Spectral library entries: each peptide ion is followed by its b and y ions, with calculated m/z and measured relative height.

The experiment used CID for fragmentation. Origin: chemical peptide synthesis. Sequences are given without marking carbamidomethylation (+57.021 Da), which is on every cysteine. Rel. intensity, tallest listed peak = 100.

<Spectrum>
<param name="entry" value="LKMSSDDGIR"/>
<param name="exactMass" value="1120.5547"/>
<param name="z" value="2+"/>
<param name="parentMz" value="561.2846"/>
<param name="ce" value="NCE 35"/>
<mass_to_charge>175.119 242.186 274.149 288.143 288.203 331.659 331.663 345.224 373.227 375.175 389.176 440.695 460.251 460.259 474.229 504.743 547.291 575.278 662.310 662.318 749.342 777.345 834.366 880.383 947.450 1008.478</mass_to_charge>
<I>2 16 1 3 3 1 1 15 10 2 1 1 12 12 1 17 3 3 15 15 32 11 1 100 3 1</I>
<ion>"y1" "b2" "b5(2+)" "y5(2+)" "y2" "y6(2+)" "b6(2+)" "y3" "b3" "y7(2+)" "b7(2+)" "y8(2+)" "y4" "b4" "b9(2+)" "y9(2+)" "b5" "y5" "y6" "b6" "y7" "b7" "b8" "y8" "b9" "y9"</ion>
</Spectrum>

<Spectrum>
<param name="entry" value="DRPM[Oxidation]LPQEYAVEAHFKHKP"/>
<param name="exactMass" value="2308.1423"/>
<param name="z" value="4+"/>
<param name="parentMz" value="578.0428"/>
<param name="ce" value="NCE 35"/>
<mass_to_charge>170.445 185.098 191.116 219.467 244.166 255.163 258.615 265.154 272.135 315.157 328.698 331.847 363.684 364.870 369.188 381.224 388.549 397.227 432.746 485.917 492.234 497.267 509.319 516.224 528.604 546.801 551.928 573.766 582.320 609.285 629.308 656.388 658.819 663.851 680.012 689.335 723.340 726.360 728.373 758.859 792.402 793.447 827.388 840.928 854.419 864.484 897.470 900.922 964.970 983.461 993.526 1019.514 1033.499 1092.595 1146.525 1217.562 1326.695 1445.673</mass_to_charge>
<I>1 1 1 1 2 4 4 1 4 10 1 2 8 1 1 3 1 2 6 4 47 6 1 26 3 38 4 1 14 21 77 2 3 100 13 3 3 7 89 2 22 9 2 74 6 1 2 1 1 7 1 1 1 1 1 1 1 1</I>
<ion>"y4(3+)" "b3(2+)" "y3(2+)" "y5(3+)" "y2" "y4(2+)" "b4(2+)" "y6(3+)" "b2" "b5(2+)" "y5(2+)" "y8(3+)" "b6(2+)" "y9(3+)" "b3" "y3" "y10(3+)" "y6(2+)" "y7(2+)" "y12(3+)" "b8(2+)" "y8(2+)" "y4" "b4" "y13(3+)" "y9(2+)" "b14(3+)" "b9(2+)" "y10(2+)" "b10(2+)" "b5" "y5" "b11(2+)" "y11(2+)" "y17(3+)" "b17(3+)" "b12(2+)" "b6" "y12(2+)" "b13(2+)" "y13(2+)" "y6" "b14(2+)" "y14(2+)" "b7" "y7" "y15(2+)" "b15(2+)" "b16(2+)" "b8" "y8" "y17(2+)" "b17(2+)" "y9" "b9" "b10" "y11" "b12"</ion>
</Spectrum>

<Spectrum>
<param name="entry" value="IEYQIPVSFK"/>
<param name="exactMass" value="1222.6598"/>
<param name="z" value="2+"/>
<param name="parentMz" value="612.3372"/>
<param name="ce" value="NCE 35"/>
<mass_to_charge>243.134 289.171 294.181 381.213 406.197 409.742 480.282 491.274 534.256 555.795 577.334 647.340 690.419 744.393 818.477 843.461 930.493 981.540 1077.562 1110.583</mass_to_charge>
<I>30 1 4 13 9 1 2 43 19 3 96 38 34 1 23 9 5 100 3 4</I>
<ion>"b2" "y5(2+)" "y2" "y3" "b3" "y7(2+)" "y4" "y8(2+)" "b4" "y9(2+)" "y5" "b5" "y6" "b6" "y7" "b7" "b8" "y8" "b9" "y9"</ion>
</Spectrum>

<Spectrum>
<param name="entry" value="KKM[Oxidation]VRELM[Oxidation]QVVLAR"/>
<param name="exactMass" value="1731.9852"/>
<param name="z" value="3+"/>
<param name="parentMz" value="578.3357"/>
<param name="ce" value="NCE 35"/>
<mass_to_charge>175.119 180.124 246.156 252.154 257.197 279.192 330.205 343.221 359.240 394.726 404.233 451.268 458.309 473.281 524.786 537.802 557.377 588.815 615.853 638.349 659.402 665.387 685.436 738.905 744.425 779.944 788.445 802.952 832.471 901.529 945.555 1048.564 1074.598 1176.623 1230.699 1329.767</mass_to_charge>
<I>1 1 1 1 1 1 1 1 2 1 1 6 7 1 4 3 100 1 2 4 1 4 4 18 3 3 2 20 1 1 1 1 1 1 1 1</I>
<ion>"y1" "y3(2+)" "y2" "b4(2+)" "b2" "y5(2+)" "b5(2+)" "y6(2+)" "y3" "b6(2+)" "b3" "b7(2+)" "y4" "y8(2+)" "b8(2+)" "y9(2+)" "y5" "b9(2+)" "y10(2+)" "b10(2+)" "b5" "y11(2+)" "y6" "y12(2+)" "b12(2+)" "b13(2+)" "b6" "y13(2+)" "y7" "b7" "y8" "b8" "y9" "b9" "y10" "y11"</ion>
</Spectrum>

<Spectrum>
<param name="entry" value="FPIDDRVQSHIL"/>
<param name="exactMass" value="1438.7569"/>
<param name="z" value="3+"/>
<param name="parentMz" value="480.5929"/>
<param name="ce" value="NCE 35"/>
<mass_to_charge>235.142 245.128 245.186 299.171 358.213 372.687 382.245 422.222 426.756 469.277 473.239 484.270 486.251 529.767 541.783 588.266 597.336 598.296 598.325 646.852 654.838 696.404 744.367 843.436 852.505 967.532 971.495 1058.526 1082.559 1195.585 1195.643</mass_to_charge>
<I>1 12 12 1 3 1 2 2 5 6 7 3 1 1 21 2 5 100 100 54 27 1 1 1 1 1 1 1 1 1 1</I>
<ion>"y4(2+)" "b2" "y2" "y5(2+)" "b3" "b6(2+)" "y3" "b7(2+)" "y7(2+)" "y4" "b4" "y8(2+)" "b8(2+)" "b9(2+)" "y9(2+)" "b5" "y5" "b10(2+)" "y10(2+)" "y11(2+)" "b11(2+)" "y6" "b6" "b7" "y7" "y8" "b8" "b9" "y9" "b10" "y10"</ion>
</Spectrum>

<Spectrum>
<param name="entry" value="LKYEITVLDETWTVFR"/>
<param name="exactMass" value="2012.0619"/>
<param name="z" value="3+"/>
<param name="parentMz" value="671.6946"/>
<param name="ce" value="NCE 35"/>
<mass_to_charge>203.128 211.132 242.186 322.187 324.192 354.695 405.219 405.250 421.256 424.250 469.740 480.792 522.303 527.254 534.292 538.305 583.796 602.827 633.330 647.376 653.350 683.854 708.383 740.396 746.390 748.424 796.914 809.430 846.448 847.492 886.449 919.982 938.473 960.576 1053.500 1075.603 1166.584 1204.646 1265.652 1305.694 1366.700 1479.784 1491.773 1592.821</mass_to_charge>
<I>1 2 7 32 3 17 11 11 47 6 7 19 86 12 14 23 20 32 14 32 100 4 68 15 20 11 25 30 18 44 22 9 13 14 20 7 6 7 1 6 1 1 1 1</I>
<ion>"b3(2+)" "y3(2+)" "b2" "y2" "b5(2+)" "y5(2+)" "y6(2+)" "b3" "y3" "b7(2+)" "y7(2+)" "b8(2+)" "y4" "y8(2+)" "b4" "b9(2+)" "y9(2+)" "b10(2+)" "y10(2+)" "b5" "b11(2+)" "y11(2+)" "y5" "y12(2+)" "b12(2+)" "b6" "b13(2+)" "y6" "b14(2+)" "b7" "y14(2+)" "b15(2+)" "y7" "b8" "y8" "b9" "y9" "b10" "y10" "b11" "y11" "y12" "b12" "b13"</ion>
</Spectrum>

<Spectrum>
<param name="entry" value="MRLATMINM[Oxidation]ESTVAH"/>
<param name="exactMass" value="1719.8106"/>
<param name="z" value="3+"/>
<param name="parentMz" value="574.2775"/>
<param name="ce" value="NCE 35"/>
<mass_to_charge>201.120 214.119 227.114 287.163 288.149 322.156 326.182 352.683 395.674 401.233 409.225 427.230 452.695 466.246 472.270 509.237 514.262 539.764 573.318 574.757 604.285 625.281 643.305 647.801 698.325 704.358 717.342 747.859 783.378 790.340 817.442 904.383 931.485 1017.467 1078.521 1207.563 1249.555 1294.595 1433.676</mass_to_charge>
<I>1 1 14 2 5 2 15 9 47 7 31 35 100 25 17 53 98 62 1 1 75 32 85 28 17 93 14 7 22 36 88 55 18 4 3 1 1 1 1</I>
<ion>"b3(2+)" "y4(2+)" "y2" "b5(2+)" "b2" "y6(2+)" "y3" "b6(2+)" "y7(2+)" "b3" "b7(2+)" "y4" "y8(2+)" "b8(2+)" "b4" "y9(2+)" "y5" "b9(2+)" "b5" "y10(2+)" "b10(2+)" "y11(2+)" "y6" "b11(2+)" "b12(2+)" "b6" "y13(2+)" "b13(2+)" "b14(2+)" "y7" "b7" "y8" "b8" "y9" "b9" "b10" "y11" "b11" "y13"</ion>
</Spectrum>